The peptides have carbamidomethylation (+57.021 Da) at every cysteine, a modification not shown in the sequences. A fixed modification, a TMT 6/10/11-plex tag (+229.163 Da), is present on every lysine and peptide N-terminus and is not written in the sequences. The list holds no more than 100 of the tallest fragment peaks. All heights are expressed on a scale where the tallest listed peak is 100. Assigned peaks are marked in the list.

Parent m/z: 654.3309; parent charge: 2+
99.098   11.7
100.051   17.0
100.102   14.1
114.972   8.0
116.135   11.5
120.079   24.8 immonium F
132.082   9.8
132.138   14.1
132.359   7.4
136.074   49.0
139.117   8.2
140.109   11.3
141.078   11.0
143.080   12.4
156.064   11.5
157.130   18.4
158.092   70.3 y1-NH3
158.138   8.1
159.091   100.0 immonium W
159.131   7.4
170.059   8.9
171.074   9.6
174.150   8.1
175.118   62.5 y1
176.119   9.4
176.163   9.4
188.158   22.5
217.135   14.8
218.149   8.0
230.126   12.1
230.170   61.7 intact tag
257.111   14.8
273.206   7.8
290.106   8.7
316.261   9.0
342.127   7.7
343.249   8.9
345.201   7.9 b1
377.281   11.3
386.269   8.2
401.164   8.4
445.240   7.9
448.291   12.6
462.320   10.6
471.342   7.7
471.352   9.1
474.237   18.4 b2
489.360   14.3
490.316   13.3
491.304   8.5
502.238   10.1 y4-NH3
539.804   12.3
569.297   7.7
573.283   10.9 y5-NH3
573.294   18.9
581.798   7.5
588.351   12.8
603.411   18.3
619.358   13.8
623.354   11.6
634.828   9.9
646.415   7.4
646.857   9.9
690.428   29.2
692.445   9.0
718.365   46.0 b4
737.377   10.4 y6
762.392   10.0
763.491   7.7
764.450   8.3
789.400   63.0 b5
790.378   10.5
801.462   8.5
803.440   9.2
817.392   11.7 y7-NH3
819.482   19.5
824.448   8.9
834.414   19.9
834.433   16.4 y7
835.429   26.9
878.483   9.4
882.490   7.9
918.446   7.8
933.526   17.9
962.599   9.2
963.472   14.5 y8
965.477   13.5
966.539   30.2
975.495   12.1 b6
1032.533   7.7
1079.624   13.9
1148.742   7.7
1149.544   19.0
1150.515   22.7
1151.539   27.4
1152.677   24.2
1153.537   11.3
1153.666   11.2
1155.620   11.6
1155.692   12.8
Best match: DEPFAWASR
Est. probability: 99%
Mods: only the fixed ones | Monoisotopic mass: 1306.6509 Da | Observed mass: 1306.647 Da | Order not shown by the fragments: A7-S8

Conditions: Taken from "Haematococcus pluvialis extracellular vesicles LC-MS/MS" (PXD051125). Recorded for this sample: organism: Haematococcus pluvialis; material: extracellular vesicles from culture medium; treatment: high light (350 µmol/m2/s) and sodium acetate (45 mM) stress; extract: exosome protein extraction kit, tryptic peptides; method: TMT labelling, HPLC fractionation, LC-MS/MS. The proteins underwent trypsin digestion.